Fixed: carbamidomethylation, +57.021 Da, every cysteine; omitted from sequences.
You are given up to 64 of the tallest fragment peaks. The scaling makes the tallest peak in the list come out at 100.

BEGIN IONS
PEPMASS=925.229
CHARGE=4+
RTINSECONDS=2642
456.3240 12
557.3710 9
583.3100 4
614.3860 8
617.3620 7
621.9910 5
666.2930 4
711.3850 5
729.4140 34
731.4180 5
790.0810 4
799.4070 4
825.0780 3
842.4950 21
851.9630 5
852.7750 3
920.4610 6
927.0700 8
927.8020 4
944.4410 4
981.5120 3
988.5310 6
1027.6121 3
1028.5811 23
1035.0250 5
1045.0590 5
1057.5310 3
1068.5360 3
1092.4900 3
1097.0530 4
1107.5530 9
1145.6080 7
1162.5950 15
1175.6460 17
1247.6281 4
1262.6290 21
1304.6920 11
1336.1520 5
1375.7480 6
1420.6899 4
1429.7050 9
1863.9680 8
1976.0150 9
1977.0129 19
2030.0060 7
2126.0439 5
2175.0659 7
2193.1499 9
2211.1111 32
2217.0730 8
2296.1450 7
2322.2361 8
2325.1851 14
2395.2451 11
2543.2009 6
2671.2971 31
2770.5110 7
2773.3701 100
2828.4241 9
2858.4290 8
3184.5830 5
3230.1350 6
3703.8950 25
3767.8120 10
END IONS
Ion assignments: [(456.32, "y4"), (557.37, "y5"), (614.39, "y6"), (1027.61, "y9"), (617.36, "b5"), (2211.11, "b20"), (1162.60, "b21²⁺"), (2395.25, "b22"), (1262.63, "b23²⁺"), (2671.30, "b24"), (1336.15, "b24²⁺"), (981.51, "b17-H2O²⁺"), (1068.54, "b19-H2O²⁺"), (1097.05, "b20-H2O²⁺"), (1420.69, "b25-NH3²⁺")]
Likeliest peptide: VIEKFPAPVHICVSWESSSGIAEFWINGTPLVK
Conf.: 0.90
Other possibilities: -
Modifications: only the fixed ones
Monoisotopic mass: 3696.9014 Da
Bonds covered: 9 of 32
Neutral mass: 3696.887 Da
Residues whose order the peaks leave open: V1-F5, P6-G20, W25-N27, P30-K33

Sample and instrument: The sample is from Homo sapiens. Digestion was done with trypsin. The spectra were recorded on maXis.